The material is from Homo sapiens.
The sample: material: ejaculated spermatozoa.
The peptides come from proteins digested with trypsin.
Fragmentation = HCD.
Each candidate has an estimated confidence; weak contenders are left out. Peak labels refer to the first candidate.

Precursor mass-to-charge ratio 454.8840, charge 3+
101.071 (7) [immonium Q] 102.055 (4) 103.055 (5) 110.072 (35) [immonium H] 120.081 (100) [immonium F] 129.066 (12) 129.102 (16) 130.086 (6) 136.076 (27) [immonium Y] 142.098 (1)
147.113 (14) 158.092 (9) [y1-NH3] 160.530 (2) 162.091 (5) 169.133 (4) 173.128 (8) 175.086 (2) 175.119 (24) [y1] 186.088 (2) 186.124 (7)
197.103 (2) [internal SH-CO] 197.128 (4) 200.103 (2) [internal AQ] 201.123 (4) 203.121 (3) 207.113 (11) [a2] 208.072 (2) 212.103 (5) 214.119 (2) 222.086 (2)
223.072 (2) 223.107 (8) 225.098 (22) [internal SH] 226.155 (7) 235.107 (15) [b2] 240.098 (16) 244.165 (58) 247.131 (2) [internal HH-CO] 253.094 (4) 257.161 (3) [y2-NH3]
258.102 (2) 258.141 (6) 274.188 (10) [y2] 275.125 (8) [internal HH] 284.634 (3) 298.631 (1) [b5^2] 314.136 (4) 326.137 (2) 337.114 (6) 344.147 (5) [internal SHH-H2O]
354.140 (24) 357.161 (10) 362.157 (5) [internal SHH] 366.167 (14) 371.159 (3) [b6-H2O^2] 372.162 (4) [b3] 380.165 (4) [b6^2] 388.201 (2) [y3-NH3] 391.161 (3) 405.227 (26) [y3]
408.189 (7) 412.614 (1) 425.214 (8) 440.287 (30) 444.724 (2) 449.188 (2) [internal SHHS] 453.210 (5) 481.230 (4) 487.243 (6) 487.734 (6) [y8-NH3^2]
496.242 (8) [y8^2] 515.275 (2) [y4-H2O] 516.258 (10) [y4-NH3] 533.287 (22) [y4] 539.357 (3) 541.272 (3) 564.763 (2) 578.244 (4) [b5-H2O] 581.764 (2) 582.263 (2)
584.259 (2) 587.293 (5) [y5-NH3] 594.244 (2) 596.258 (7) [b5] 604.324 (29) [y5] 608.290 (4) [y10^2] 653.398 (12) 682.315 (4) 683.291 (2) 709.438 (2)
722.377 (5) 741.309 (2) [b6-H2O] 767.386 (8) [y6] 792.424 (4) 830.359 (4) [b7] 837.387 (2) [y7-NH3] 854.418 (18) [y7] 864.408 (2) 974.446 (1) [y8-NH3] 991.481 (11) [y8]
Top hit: FSHHSYAQMVR (99%)
Chemical formula: C60H87N19O16S
Monoisotopic mass: 1361.6299 Da
Precursor error: +0.2 ppm
Backbone bonds with an ion: 10 of 10
Organism: Homo sapiens
Precursor neutral mass: 1361.630 Da
Order not shown by the fragments: none